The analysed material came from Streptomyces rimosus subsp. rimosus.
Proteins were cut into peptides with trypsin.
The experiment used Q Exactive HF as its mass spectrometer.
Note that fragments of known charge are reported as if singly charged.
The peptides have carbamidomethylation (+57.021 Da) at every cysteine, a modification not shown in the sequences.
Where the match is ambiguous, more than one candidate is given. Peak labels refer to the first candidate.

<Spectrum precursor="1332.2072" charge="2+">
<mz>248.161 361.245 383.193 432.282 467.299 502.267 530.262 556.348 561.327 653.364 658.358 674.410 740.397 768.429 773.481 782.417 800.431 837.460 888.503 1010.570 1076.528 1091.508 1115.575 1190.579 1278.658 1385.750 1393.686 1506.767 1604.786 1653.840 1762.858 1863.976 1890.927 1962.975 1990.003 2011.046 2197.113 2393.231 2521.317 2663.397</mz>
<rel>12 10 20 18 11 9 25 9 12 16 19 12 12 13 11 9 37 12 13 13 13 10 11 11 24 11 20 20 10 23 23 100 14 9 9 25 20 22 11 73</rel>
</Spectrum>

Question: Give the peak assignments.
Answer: y2 248.161, y3 361.245, PVGE internal 383.193, y4 432.282, b5 467.299, PVGEF internal 530.262, y5 561.327, b7 653.364, y6 674.410, y7 773.481, b8-H2O 782.417, b8 800.431, y8 888.503, b10 1010.570, y11 1278.658, b13 1385.750, y12 1393.686, y13 1506.767, y14 1653.840, y16 1863.976, b17 1890.927, b18 1990.003, y17 2011.046, y19 2197.113, y21 2393.231, y22 2521.317, precursor 2663.397

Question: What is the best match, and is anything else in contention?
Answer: AAKPVGEFPIFLDFQDDVLEALTK
Confidence: 0.99

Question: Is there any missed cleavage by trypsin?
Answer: It has none.

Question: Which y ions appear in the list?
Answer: y2, y3, y4, y5, y6, y7, y8, y11, y12, y13, y14, y16, y17, y19, y21 and y22.

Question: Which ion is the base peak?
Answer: Assignment for m/z 1863.976: y16, i.e. the last 16 residues (PIFLDFQDDVLEALTK), charge 1+.

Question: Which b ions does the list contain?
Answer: b5, b7, b8, b10, b13, b17 and b18.